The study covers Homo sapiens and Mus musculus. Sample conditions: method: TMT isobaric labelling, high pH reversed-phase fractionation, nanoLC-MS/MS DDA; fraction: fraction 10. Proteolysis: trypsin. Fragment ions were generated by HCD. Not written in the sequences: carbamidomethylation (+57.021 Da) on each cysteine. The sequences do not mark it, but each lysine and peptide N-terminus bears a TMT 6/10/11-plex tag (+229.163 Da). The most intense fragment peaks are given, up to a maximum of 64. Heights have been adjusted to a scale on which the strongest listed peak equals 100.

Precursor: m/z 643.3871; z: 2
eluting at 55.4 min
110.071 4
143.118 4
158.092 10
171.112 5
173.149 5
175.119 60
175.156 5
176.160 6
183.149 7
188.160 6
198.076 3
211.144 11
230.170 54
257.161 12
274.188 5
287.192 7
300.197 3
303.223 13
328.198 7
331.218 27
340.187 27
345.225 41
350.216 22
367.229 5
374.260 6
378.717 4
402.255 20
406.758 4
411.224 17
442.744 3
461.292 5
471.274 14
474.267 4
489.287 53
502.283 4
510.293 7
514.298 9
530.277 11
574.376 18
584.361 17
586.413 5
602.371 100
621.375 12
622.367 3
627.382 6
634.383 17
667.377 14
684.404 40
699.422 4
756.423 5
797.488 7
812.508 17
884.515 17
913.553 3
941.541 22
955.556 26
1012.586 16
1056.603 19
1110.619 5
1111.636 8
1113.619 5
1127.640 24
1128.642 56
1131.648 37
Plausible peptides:
#1 TASIPLEAVR, 0.99
Mods: only the fixed ones | Explained intensity: 72% | Bonds covered: 9 of 9 | From protein: Large ribosomal subunit protein mL38 (Mrpl38, Q8K2M0) | Species: Mus musculus | Precursor neutral mass: 1284.760 Da | Order not fixed by the main ion series: none
Assignments:
AV-CO internal	143.118
y1-NH3	158.092
AV internal	171.112
y1	175.119
IP-CO internal	183.149
IP internal	211.144
tag ion	230.170
y2-NH3	257.161
y2	274.188
a1	303.223
y3-NH3	328.198
b1	331.218
PLE internal	340.187
y3	345.225
a2	374.260
b2	402.255
PLEA internal	411.224
a3	461.292
b3-H2O	471.274
y4	474.267
b3	489.287
PLEAV internal	510.293
a4	574.376
b4-H2O	584.361
b4	602.371
precursor-H2O++	634.383
y6-NH3	667.377
y6	684.404
b5	699.422
y7	797.488
b6	812.508
y8	884.515
a7	913.553
b7	941.541
y9	955.556
b8	1012.586